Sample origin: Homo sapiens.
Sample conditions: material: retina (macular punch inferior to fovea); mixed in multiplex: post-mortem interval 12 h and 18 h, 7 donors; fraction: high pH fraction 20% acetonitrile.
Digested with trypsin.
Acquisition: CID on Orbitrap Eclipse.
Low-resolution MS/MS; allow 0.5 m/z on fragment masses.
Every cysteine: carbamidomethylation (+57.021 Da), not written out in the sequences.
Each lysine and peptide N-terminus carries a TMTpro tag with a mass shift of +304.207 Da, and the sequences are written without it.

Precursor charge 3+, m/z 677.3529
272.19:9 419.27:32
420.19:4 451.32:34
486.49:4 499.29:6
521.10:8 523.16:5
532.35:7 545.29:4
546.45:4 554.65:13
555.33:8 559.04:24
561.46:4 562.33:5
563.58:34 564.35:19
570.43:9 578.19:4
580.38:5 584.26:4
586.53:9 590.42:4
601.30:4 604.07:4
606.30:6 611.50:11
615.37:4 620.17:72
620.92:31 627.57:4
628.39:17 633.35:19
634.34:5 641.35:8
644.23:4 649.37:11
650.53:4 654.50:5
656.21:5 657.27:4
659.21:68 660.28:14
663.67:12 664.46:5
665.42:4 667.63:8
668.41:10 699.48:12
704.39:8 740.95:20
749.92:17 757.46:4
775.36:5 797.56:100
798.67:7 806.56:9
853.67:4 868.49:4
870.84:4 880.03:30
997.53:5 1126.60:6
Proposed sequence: DLYTAEEEAATLFPR (very strong)
Modified residues: only the fixed ones
Molecular formula: C85[13C]7H141N19[15N]2O30
Share of listed intensity explained: 38%
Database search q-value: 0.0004
Organism: Homo sapiens
Measured neutral mass: 2029.037 Da
Order taken from the database: D1-A5, P14-R15
Identified fragments:
272.19  y2+
419.27  y3+
532.35  y4+
633.35  y5+
704.39  y6+
775.36  y7+
868.49  b5+
997.53  b6+
1126.60  b7+
563.58  b7++
628.39  b8++
663.67  b9++
699.48  b10++
880.03  b13++
615.37  y5-H2O+
554.65  b7-H2O++
797.56  b4+ or b12-H2O++
634.34  y5+ M+1